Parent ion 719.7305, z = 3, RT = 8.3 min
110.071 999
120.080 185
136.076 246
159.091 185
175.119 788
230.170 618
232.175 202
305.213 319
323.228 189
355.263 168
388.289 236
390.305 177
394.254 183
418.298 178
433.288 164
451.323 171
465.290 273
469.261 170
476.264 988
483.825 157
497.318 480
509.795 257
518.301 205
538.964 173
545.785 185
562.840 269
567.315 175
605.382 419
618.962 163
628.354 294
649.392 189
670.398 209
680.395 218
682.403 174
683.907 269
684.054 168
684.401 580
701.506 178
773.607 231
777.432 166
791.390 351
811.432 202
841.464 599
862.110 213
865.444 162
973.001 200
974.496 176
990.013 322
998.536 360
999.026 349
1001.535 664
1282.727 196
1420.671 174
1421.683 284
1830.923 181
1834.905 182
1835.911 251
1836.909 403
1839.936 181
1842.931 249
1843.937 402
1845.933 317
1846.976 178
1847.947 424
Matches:
1. (+304.21)-K(+304.21)QQMLEWEMAVR, 99%
Modified residues: a TMTpro tag on the N-terminus and a TMTpro tag on K1
Formula: C83[13C]14H159N21[15N]4O25S2
Theoretical neutral mass: 2156.1731 Da
Share of listed intensity explained: 26%
Fragment annotation:
159.091  immonium W
175.119  y1
305.213  cleaved tag
433.288  b2^2
476.264  y4
497.318  b3^2
562.840  b4^2
683.907  b6^2
791.390  y6
841.464  b8^2
1420.671  y11
1421.683  y11+i

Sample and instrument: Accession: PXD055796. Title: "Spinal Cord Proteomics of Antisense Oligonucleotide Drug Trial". Source species: Homo sapiens. Experimental condition: run type: fraction series; material: spinal cord tissue; extract: high-pH reversed-phase peptide fraction; fraction: 06. Peptides were produced with trypsin as the protease. Run on Orbitrap Astral, fragmented with HCD.